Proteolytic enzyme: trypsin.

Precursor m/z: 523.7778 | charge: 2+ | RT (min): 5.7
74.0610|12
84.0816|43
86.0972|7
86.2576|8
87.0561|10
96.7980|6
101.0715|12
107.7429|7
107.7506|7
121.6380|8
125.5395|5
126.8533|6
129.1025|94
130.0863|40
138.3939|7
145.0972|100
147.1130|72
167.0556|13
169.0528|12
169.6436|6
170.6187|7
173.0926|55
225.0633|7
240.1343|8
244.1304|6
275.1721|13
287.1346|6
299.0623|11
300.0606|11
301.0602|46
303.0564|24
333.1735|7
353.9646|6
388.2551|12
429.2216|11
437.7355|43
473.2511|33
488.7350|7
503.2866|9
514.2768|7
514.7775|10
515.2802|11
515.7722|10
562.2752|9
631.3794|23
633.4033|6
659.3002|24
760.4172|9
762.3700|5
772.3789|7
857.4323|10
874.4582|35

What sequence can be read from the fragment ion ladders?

The 2+ precursor at m/z 523.7778 corresponds to a neutral mass of 1045.541 Da.

y series, reading in from the C-terminus, initial value water plus a proton (19.018):
y1 147.1130: +128.0952 = K
y2 275.1721: +128.0591 = Q
y3 388.2551: +113.0830 = L/I
y4 503.2866: +115.0315 = D
y5 631.3794: +128.0928 = K
y6 760.4172: +129.0378 = E
y7 874.4582: +114.0410 = N
The gap from the last y ion to the whole peptide (MH+) is 172.09, which corresponds to a gap consistent with A + T

The b-ion series, read from the N-terminus, with a start of 1.007 (one proton):
b2 173.0926: +172.0853 = a gap consistent with A + T
b3 287.1346: +114.0420 = N
b? 659.3002: +372.1656 = a mass that would fit W + W
b? 772.3789: +113.0787 = L/I
Final b -> MH+ less water: 256.16 = a gap consistent with K + Q

Putting the steps together: (172.0853 Da)NEKDLQK. This is not a full sequence. Any L could be I.

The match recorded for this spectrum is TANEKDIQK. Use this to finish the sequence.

The gap of 172.0853 is TA, calculated 172.085.
The whole peptide comes to 1045.540 Da, against 1045.541 measured.

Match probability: 0.99
Fragment annotation: 145.0972 a2, 129.1025 y1-H2O, 147.1130 y1, 173.0926 b2, 437.7355 y7++, 84.0816 K-NH3 immonium, 130.0863 y1-NH3, 874.4582 y7, 473.2511 y8++, 659.3002 b6, 631.3794 y5, 275.1721 y2, 388.2551 y3, 101.0715 Q immonium, 74.0610 a1, 515.2802 p-H2O++ isotope, 429.2216 y7-NH3++, 87.0561 N immonium, 857.4323 y7-NH3, 514.7775 p-H2O++, 503.2866 y4, 760.4172 y6, 772.3789 b7, 86.0972 L/I immonium, 287.1346 b3, 244.1304 int KD